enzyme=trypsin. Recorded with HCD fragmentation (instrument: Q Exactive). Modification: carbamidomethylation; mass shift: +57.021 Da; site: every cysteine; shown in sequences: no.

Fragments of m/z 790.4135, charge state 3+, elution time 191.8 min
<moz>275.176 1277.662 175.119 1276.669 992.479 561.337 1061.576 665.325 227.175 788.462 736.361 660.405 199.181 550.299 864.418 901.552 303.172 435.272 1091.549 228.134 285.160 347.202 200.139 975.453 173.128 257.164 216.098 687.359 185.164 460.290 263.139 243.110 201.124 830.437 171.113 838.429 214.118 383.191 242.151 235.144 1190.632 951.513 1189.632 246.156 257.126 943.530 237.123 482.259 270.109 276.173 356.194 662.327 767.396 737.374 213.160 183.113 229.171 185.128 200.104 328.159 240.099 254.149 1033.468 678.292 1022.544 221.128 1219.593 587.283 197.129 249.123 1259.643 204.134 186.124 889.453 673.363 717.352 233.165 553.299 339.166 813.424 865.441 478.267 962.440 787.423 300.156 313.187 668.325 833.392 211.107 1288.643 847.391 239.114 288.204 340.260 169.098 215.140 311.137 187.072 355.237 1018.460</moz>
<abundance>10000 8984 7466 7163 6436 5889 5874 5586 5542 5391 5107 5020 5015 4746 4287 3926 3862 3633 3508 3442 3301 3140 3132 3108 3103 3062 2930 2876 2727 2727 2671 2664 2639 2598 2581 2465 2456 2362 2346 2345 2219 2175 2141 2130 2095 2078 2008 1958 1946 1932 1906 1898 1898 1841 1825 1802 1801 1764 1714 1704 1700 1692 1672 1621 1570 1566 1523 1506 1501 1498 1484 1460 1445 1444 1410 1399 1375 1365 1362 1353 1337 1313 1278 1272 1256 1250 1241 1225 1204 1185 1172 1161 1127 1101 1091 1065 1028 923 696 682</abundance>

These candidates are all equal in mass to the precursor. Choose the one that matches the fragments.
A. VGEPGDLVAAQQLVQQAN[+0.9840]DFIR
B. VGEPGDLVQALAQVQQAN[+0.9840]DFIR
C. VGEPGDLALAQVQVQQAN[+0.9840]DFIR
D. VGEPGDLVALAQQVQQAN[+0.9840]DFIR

Option: D; peptide: VGEPGDLVALAQQVQQAN[+0.9840]DFIR. Matching b and y ions: 13 for A, 13 for B, 12 for C and 16 for D.

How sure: high, 98%
What each peak is:
y1	175.119
y8	992.479
y5	665.325
y6	736.361
y4	550.299
y7	864.418
y3	435.272
y9	1091.549
y8-NH3	975.453
b9	838.429
b4	383.191
b10	951.513
internal PGDLV	482.259
internal PGD	270.109
internal QQV	356.194
b8	767.396
internal AQQ	328.159
b11	1022.544
y10	1219.593
internal PGDLVA	553.299
internal LAQ	313.187
b7	668.325
y7-NH3	847.391
y2	288.204